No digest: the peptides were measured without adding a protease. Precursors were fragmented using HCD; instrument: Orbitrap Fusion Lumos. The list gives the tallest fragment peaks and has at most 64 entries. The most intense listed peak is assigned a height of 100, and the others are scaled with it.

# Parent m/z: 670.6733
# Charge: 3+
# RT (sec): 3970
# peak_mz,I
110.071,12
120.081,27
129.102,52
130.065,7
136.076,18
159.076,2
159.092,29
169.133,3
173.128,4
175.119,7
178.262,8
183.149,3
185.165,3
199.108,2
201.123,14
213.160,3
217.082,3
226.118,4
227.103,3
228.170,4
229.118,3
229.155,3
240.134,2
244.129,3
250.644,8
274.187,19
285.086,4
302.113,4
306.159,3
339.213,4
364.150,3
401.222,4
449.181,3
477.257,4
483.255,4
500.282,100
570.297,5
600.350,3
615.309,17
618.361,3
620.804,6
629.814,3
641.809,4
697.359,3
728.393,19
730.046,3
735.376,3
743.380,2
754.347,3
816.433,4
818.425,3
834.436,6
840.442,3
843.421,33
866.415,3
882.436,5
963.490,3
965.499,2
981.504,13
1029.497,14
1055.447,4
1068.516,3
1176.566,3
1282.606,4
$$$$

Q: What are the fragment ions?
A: 500.282 = y4; 843.421 = y7; 159.092 = W immonium; 120.081 = F immonium; 274.187 = y2; 728.393 = y6; 615.309 = y5; 1029.497 = y8; 201.123 = internal DL-CO; 981.504 = b8; 250.644 = y4 2+; 175.119 = y1; 834.436 = b7; 483.255 = y4-NH3; 641.809 = b10 2+; 228.170 = b2; 302.113 = internal WD; 1282.606 = b10; 229.118 = internal DL; 244.129 = internal KD; 963.490 = b8-H2O; 600.350 = b5-H2O; 618.361 = b5; 227.103 = internal PE; 449.181 = internal FWD; 1176.566 = y9; 217.082 = internal SE; 364.150 = internal FSE; 199.108 = internal PE-CO

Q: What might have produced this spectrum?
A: VKDKFSEFWDLDPEVR
Probability correct: 0.98

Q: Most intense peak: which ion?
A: It is y4 at m/z 500.282: the last 4 residues (PEVR), charge 1+.